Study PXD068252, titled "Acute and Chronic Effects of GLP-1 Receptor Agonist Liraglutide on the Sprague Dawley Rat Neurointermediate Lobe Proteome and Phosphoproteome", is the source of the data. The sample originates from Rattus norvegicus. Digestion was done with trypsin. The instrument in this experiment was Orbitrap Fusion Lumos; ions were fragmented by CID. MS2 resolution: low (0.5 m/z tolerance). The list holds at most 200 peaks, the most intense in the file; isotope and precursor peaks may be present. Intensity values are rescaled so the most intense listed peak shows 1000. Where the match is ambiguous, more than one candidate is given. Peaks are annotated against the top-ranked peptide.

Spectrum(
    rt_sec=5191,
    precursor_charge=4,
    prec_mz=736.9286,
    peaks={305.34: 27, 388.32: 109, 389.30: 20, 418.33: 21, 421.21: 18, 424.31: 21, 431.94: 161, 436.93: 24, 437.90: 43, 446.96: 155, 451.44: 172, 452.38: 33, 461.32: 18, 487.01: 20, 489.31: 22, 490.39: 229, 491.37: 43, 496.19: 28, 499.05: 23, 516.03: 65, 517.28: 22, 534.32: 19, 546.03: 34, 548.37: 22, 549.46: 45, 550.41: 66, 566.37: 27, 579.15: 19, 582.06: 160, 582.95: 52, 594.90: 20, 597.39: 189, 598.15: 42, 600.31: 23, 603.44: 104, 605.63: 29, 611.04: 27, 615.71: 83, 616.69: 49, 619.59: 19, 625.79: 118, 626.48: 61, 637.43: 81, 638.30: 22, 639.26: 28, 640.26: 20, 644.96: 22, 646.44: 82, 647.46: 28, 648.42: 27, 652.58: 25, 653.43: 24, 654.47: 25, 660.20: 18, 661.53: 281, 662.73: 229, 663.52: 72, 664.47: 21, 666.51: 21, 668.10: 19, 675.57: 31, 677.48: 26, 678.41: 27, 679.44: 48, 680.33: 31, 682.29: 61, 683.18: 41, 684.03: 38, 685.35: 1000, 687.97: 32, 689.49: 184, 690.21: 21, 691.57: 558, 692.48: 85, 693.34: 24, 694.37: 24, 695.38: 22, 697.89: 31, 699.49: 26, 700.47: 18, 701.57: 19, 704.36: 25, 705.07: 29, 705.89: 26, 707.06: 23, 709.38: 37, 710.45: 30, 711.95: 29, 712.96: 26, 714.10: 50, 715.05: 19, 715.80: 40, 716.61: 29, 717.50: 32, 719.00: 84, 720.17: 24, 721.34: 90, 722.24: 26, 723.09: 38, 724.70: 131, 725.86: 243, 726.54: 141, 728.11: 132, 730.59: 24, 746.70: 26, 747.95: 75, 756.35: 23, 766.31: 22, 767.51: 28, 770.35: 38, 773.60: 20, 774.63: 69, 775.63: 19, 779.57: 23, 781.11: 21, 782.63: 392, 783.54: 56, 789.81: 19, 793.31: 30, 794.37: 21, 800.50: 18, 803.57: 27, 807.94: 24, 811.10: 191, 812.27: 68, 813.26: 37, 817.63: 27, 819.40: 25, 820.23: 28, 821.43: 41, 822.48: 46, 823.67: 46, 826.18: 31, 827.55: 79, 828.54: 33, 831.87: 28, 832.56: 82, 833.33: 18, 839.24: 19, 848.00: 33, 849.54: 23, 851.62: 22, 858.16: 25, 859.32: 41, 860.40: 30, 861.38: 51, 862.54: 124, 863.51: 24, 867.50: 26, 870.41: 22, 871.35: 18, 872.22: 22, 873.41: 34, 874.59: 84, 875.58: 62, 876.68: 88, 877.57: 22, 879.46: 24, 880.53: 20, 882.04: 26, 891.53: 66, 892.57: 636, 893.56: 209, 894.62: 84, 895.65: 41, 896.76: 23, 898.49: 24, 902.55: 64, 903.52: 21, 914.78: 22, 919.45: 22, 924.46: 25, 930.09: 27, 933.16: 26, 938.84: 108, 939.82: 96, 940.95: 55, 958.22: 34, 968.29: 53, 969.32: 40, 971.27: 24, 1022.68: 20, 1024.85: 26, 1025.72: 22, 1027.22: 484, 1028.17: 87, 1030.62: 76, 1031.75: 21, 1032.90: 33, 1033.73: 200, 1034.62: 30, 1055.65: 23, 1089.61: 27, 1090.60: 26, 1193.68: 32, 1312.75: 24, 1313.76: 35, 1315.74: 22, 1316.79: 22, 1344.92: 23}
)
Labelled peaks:
| m/z | ion |
|---|---|
| 451.44 | y1 +K[TMTpro] |
| 550.41 | y2 +V |
| 637.43 | y3 +S |
| 892.57 | y6 +PGT |
| 446.96 | y6(2+) |
| 691.57 | y8(2+) +GK[TMTpro] |
| 876.68 | y12(2+) |
| 724.70 | y15(3+) +QQY |
| 774.63 | b4 |
| 902.55 | b5 +Q |
| 1030.62 | b6 +Q |
| 1193.68 | b7 +Y |
| 725.86 | b10(2+) +GAE |
| 782.63 | b11(2+) +L |
| 811.10 | b12(2+) +G |
| 1027.22 | b13(2+) +K[TMTpro] |
| 661.53 | b3 or b9(2+) |
| 874.59 | y6-H2O or a5 |
| 452.38 | y1 isotope |
| 638.30 | y3 isotope |
| 775.63 | b4 isotope |
| 893.56 | y6 isotope |
| 903.52 | b5 isotope |
| 1031.75 | b6 isotope |
Suggested sequence: [TMTpro]-EVQLQQYGAELGK[TMTpro]PGTSVK[TMTpro]
Confidence: 99%
PTMs: a TMTpro tag on the N-terminus, a TMTpro tag on K13 and a TMTpro tag on K19; Chemical formula: C113[13C]21H221N27[15N]6O39; Error: +0.1 ppm; Explained intensity: 32%; Cleavages seen: 11 of 18; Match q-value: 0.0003; Neutral mass: 2943.685 Da; Order not shown by the fragments: E1-L4, G8-E10, P14-T16